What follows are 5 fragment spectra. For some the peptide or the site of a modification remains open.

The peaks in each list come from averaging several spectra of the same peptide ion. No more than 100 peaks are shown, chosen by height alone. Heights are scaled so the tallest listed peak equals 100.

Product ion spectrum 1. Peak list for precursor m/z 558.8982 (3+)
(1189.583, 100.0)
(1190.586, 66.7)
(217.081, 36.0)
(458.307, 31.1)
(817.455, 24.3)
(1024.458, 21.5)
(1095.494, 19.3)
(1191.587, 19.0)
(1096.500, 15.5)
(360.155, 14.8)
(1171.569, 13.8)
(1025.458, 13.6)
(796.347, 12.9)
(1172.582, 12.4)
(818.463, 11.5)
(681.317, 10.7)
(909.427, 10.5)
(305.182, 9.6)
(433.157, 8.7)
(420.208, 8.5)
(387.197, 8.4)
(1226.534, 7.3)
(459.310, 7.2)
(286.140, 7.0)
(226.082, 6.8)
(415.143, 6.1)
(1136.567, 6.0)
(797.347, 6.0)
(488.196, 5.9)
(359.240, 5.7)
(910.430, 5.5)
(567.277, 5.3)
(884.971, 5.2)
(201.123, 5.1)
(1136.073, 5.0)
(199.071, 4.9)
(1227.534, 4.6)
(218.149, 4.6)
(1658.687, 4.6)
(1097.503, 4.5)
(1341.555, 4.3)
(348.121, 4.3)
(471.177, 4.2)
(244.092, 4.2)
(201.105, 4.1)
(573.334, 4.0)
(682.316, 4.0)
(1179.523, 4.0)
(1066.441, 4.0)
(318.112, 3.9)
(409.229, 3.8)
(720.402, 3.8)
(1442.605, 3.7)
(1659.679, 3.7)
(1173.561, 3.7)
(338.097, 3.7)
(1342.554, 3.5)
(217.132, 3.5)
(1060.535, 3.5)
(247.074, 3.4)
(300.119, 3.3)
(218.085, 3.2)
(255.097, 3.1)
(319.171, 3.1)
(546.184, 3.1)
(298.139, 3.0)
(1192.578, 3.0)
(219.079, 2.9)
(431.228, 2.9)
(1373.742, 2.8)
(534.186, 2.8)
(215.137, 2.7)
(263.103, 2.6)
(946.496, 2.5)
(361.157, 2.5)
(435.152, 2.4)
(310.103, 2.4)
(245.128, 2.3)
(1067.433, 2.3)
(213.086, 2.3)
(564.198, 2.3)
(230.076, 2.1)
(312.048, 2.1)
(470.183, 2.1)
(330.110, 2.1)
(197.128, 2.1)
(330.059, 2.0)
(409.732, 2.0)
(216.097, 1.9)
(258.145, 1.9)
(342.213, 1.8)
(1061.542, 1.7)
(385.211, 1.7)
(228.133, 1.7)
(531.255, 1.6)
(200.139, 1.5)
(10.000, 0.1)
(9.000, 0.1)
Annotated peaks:
- y(2) +AK, 218.149
- y(3) +S, 305.182
- y(4) +D, 420.208
- y(5) +F, 567.277
- y(6) +N, 681.317
- y(7) +D, 796.347
- y(8) +L, 909.427
- y(9) +D, 1024.458
- y(10) +A, 1095.494
- b(2) +SE, 217.081
- b(4) +TD, 433.157
- y(2)-H2O, 200.139
- y(2)-NH3, 201.123
- b(2)-H2O, 199.071
- b(3)-H2O, 300.119
- b(4)-H2O, 415.143
- internal TDM[Oxidation]A, 435.152
- b(2) 13C, 218.085
- y(6) 13C, 682.316
- y(7) 13C, 797.347
- y(8) 13C, 910.430
- y(9) 13C, 1025.458
- y(10) 13C, 1096.500
- y(10) 13C2, 1097.503
Plausible peptides:
* SETDM[Oxidation]ADLDNFDSAK: near certain, 99%

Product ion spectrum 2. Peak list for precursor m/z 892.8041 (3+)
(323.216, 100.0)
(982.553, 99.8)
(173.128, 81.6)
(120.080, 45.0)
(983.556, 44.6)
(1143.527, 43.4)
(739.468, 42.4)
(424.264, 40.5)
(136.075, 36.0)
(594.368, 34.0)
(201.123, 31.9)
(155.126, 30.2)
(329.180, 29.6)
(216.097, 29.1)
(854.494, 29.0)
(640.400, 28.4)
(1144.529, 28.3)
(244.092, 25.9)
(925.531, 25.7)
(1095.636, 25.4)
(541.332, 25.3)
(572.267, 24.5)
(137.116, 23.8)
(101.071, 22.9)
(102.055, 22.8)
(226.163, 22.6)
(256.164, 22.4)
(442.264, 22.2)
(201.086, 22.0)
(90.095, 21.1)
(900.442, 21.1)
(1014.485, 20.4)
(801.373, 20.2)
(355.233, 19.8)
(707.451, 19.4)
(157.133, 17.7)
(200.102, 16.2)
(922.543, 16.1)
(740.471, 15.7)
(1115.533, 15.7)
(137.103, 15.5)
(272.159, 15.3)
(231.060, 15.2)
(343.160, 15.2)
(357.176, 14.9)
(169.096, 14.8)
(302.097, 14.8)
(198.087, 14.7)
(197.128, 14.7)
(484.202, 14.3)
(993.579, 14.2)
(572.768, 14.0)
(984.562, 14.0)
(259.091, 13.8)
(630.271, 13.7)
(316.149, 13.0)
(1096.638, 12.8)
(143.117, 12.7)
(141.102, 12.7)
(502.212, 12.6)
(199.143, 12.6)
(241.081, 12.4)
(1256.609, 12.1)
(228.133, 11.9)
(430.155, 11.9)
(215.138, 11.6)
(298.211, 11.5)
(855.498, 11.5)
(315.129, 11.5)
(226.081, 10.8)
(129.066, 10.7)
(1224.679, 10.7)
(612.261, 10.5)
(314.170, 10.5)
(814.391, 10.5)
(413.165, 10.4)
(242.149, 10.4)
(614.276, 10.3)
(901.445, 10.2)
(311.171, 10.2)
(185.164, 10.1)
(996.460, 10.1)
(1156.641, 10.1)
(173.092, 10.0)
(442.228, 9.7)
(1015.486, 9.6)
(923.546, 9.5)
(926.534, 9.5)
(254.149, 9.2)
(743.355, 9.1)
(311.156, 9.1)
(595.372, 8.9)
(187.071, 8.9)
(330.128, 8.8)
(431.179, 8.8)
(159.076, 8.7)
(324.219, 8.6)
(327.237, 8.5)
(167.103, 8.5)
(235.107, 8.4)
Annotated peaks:
- b(2) +SL, 201.123
- b(3) +D, 316.149
- b(4) +D, 431.179
- b(5) +A, 502.212
- b(6) +Q, 630.271
- b(7) +I, 743.355
- b(8) +A, 814.391
- b(4)-H2O, 413.165
- b(5)-H2O, 484.202
- b(6)-H2O, 612.261
- a(2), 173.128
- Imm-Q, 101.071
- Imm-Y, 136.075
Plausible peptides:
* SLDDAQIALAVIN[Deamidated]TTYASQIGLTPAK[Deamidated]: toss-up, 45%
* SLDDAQIALAVINTTYASQ[Deamidated]IGLTPAK[Deamidated]: toss-up, 45%
Too few site-determining ions to place the modification firmly.
Protein match: D-methionine-binding lipoprotein MetQ (metQ, P28635)

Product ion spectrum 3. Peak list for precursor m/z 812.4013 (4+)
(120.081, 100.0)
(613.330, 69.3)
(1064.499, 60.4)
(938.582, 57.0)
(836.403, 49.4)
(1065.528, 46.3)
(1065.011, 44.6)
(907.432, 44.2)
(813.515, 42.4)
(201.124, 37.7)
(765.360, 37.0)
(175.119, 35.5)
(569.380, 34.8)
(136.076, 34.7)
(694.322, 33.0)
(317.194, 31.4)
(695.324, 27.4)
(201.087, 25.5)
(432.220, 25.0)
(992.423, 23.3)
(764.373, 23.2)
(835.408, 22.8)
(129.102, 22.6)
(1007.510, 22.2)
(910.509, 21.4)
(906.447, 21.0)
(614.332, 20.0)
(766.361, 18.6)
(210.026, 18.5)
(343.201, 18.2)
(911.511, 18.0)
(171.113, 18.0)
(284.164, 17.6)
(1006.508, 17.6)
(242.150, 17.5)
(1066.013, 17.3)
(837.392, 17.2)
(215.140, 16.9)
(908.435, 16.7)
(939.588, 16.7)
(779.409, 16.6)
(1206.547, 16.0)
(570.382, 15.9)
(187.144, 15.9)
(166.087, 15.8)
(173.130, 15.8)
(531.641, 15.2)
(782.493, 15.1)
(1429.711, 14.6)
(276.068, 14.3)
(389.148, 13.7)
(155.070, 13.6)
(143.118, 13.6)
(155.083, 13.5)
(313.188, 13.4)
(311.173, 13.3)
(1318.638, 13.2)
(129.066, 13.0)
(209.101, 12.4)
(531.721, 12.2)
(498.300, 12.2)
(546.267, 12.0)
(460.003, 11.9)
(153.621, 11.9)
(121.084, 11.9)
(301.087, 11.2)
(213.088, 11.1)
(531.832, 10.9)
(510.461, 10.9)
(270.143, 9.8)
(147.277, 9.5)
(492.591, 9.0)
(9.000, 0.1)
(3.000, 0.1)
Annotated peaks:
- y(1) +R, 175.119
- y(3) +AA, 317.194
- y(4) +D, 432.220
- y(5) +N, 546.267
- y(6) +F[Deamidated], 694.322
- y(7) +A, 765.360
- y(8) +A, 836.403
- y(9) +A, 907.432
- y(10) +V, 1006.508
- b(4), 498.300
- b(5) +D, 613.330
- b(8) +PSL, 910.509
- b(18)²⁺, 1064.499
- b(2)-NH3²⁺, 120.081
- b(7)-H2O, 779.409
- internal VA-CO, 143.118
- internal VA, 171.113
- internal SL-CO, 173.130
- internal SL, 201.124
- internal DP, 213.088
- internal VAA, 242.150
- internal VAAA, 313.188
- b(5) 13C, 614.332
- y(6) 13C, 695.324
- y(7) 13C, 766.361
- y(8) 13C, 837.392
- y(9) 13C, 908.435
- b(8) 13C, 911.511
- y(10) 13C, 1007.510
- b(18)²⁺ 13C, 1065.011
- b(18)²⁺ 13C2, 1065.528
- b(18)²⁺ 13C3, 1066.013
Plausible peptides:
* RVEIDPSLLEDDKEMLEDLVAAAF[Deamidated]NDAAR: very likely, 90%
Protein match: Nucleoid-associated protein YbaB (ybaB, P0A8B5)

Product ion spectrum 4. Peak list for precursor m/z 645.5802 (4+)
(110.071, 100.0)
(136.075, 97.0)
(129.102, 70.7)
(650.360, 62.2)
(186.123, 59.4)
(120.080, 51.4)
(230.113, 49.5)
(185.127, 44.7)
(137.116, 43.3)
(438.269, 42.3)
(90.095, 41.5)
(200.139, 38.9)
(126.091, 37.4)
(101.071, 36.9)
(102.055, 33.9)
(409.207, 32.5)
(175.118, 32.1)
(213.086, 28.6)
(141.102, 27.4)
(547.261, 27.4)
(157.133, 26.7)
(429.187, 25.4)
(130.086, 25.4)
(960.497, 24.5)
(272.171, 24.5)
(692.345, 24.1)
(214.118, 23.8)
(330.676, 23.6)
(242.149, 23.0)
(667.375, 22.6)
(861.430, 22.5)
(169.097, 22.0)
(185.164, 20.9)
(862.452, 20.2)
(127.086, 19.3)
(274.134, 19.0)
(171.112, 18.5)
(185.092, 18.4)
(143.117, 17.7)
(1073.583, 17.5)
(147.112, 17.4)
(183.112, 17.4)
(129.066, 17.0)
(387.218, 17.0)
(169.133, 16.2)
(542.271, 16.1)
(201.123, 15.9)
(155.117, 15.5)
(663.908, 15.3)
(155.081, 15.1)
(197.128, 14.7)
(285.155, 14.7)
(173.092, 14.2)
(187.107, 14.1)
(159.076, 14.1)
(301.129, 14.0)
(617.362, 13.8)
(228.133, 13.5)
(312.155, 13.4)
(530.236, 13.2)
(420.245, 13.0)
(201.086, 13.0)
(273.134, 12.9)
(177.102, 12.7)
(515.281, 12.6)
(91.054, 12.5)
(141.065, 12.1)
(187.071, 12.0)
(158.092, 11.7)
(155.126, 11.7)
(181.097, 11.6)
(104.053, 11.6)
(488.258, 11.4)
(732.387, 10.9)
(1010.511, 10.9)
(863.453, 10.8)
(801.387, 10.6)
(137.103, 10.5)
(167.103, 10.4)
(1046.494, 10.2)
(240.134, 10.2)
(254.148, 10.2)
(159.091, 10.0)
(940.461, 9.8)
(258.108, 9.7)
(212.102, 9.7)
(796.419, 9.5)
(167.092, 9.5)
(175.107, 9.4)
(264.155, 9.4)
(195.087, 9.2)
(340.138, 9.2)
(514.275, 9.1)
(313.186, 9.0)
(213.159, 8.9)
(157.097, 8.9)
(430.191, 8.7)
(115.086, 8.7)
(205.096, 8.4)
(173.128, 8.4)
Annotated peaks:
- b(2) +NI, 228.133
- y(1)-NH3, 159.076
- y(3)-NH3²⁺, 158.092
- y(10)-NH3²⁺, 542.271
- b(3)-NH3, 340.138
- a(2), 200.139
- Imm-Q, 101.071
- Imm-E, 102.055
- Imm-H, 110.071
- Imm-F, 120.080
Plausible peptides:
* NIETFHTAQ[Deamidated]K[Deamidated]LPPVDVETQPGVR[Deamidated]: long shot, 25%
* NIETFHTAQK[Deamidated]LPPVDVETQ[Deamidated]PGVR[Deamidated]: long shot, 15%
* NIETFHTAQ[Deamidated]K[Deamidated]LPPVDVETQ[Deamidated]PGVR: long shot, 5%
* N[Deamidated]IETFHTAQK[Deamidated]LPPVDVETQPGVR[Deamidated]: long shot, 5%
Too few site-determining ions to place the modification firmly.

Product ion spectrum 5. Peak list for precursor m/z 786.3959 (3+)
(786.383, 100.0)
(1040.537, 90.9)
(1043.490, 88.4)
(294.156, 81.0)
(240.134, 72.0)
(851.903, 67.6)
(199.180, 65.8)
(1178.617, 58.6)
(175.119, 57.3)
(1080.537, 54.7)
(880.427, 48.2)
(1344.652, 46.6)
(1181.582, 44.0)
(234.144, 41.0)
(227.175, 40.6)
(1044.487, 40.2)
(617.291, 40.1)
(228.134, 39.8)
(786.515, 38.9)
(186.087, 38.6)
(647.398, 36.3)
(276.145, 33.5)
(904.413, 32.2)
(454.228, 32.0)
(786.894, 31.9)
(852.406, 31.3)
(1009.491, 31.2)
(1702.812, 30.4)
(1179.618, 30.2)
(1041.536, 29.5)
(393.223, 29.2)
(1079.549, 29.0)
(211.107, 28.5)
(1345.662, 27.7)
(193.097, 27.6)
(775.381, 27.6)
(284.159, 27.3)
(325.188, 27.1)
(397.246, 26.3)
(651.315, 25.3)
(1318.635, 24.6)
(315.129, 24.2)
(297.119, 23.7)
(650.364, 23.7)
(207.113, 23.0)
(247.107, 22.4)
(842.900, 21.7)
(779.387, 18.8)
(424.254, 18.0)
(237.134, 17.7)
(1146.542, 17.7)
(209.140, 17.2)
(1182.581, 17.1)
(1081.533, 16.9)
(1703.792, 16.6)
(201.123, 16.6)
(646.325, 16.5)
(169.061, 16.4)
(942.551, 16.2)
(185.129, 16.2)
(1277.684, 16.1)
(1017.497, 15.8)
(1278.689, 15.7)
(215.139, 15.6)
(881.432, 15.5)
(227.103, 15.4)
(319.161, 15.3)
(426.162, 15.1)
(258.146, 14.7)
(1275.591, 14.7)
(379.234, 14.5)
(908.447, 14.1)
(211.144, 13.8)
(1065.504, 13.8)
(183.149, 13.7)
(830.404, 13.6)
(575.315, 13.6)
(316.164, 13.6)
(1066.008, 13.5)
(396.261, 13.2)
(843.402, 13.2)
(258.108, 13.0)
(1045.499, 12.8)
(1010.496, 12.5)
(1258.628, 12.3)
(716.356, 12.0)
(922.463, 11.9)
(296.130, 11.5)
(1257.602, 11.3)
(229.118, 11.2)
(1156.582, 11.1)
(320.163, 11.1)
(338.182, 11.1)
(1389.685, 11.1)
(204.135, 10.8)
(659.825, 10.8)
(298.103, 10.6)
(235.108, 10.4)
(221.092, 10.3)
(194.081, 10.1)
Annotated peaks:
- y(1) +R, 175.119
- y(5), 575.315
- y(7) +AE, 775.381
- y(8) +F, 922.463
- y(9) +S, 1009.491
- y(10) +A, 1080.537
- y(11) +T, 1181.582
- y(12) +H, 1318.635
- y(12)²⁺, 659.825
- y(13) +A, 1389.685
- y(16) +PES, 1702.812
- y(16)²⁺, 851.903
- y(17)²⁺ +L, 908.447
- b(2) +VQ, 228.134
- y(3)-NH3, 316.164
- y(12)-NH3²⁺, 651.315
- y(16)-H2O²⁺, 842.900
- b(2)-NH3, 211.107
- internal SAH, 296.130
- y(16)-H2O²⁺ 13C, 843.402
- y(16)²⁺ 13C, 852.406
- y(9) 13C, 1010.496
- y(10) 13C, 1081.533
- y(11) 13C, 1182.581
- y(16) 13C, 1703.792
Plausible peptides:
* VQGKELPESAHTASFAEIESAR: near certain, 99%

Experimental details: The sample is from Escherichia coli. Peptide fragmentation: HCD.